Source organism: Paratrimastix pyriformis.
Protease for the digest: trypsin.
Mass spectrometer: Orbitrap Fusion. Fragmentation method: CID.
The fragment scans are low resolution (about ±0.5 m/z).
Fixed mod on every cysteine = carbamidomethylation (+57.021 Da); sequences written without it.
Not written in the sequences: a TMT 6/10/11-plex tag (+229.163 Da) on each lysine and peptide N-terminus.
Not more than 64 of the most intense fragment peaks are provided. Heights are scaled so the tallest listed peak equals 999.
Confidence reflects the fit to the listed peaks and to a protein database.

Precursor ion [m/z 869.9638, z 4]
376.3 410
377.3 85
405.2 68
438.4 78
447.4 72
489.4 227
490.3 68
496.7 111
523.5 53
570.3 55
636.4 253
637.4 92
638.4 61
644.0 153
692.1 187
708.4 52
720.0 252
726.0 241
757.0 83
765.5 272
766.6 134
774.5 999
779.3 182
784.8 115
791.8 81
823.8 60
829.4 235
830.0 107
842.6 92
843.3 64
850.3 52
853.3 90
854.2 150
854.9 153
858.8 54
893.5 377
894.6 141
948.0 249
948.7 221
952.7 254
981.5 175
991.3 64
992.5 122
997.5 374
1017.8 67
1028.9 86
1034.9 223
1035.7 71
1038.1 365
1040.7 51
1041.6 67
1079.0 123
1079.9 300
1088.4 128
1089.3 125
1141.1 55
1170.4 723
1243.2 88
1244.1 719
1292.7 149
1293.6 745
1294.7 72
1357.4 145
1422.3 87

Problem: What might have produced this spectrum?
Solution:
1. GQTWGGSLIRPEATGYGLTYFVQEM[Oxidation]LK (secure, 99%)

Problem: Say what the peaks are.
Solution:
| m/z | ion |
|---|---|
| 376.3 | y1 |
| 489.4 | y2 |
| 636.4 | y3 |
| 765.5 | y4 |
| 893.5 | y5 |
| 447.4 | y5^2 |
| 992.5 | y6 |
| 570.3 | y7^2 |
| 948.0 | y14^2 |
| 858.8 | y20^3 |
| 692.1 | b11^2 |
| 791.8 | b13^2 |
| 842.6 | b14^2 |
| 952.7 | b16^2 |
| 981.5 | b17^2 |
| 1088.4 | b19^2 |
| 1243.2 | b21^2 |
| 1292.7 | b22^2 |
| 377.3 | y1+i |
| 490.3 | y2+i |
| 637.4 | y3+i |
| 766.6 | y4+i |
| 894.6 | y5+i |

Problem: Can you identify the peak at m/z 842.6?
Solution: Ion b14^2 is the peak at m/z 842.6: the first 14 residues (GQTWGGSLIRPEAT), charge 2+.

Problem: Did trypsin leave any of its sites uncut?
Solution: No.

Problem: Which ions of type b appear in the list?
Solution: b11, b13, b14, b16, b17, b19, b21 and b22.

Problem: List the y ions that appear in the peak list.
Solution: y1, y2, y3, y4, y5, y6, y7, y14 and y20.